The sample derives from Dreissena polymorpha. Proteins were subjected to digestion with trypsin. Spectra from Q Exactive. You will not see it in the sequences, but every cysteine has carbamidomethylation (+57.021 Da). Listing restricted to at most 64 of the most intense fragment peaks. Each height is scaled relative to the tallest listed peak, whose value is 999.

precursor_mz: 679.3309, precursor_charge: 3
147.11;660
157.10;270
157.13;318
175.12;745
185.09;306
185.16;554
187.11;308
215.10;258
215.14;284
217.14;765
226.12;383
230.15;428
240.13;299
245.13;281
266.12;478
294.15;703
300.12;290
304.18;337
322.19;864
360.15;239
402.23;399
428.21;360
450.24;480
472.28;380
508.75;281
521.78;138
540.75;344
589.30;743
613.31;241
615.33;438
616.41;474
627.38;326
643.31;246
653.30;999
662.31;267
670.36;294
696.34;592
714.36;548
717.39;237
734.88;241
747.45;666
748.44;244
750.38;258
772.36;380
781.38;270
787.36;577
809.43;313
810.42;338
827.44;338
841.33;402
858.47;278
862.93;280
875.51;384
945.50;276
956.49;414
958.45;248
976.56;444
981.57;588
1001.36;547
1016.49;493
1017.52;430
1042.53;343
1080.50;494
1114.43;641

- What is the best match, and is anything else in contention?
  ALHQYTLEPSDKPFDM[Oxidation]K 99%

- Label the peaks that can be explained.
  {"y1": 147.11, "a2": 157.13, "y2-CH4SO": 230.15, "y2": 294.15, "internal PSD": 300.12, "b3-H2O": 304.18, "b3": 322.19, "internal PFD": 360.15, "internal PSDK": 428.21, "b4": 450.24, "y9-CH4SO++": 508.75, "y9++": 540.75, "y5-CH4SO": 589.30, "b5": 613.31, "y5": 653.30, "b6-H2O": 696.34, "b6": 714.36, "y6-CH4SO": 717.39, "y6": 781.38, "b7-H2O": 809.43, "b7-NH3": 810.42, "b7": 827.44, "b15-H2O++": 862.93, "b8": 956.49, "y9": 1080.50}

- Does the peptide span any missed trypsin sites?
  Count: 0.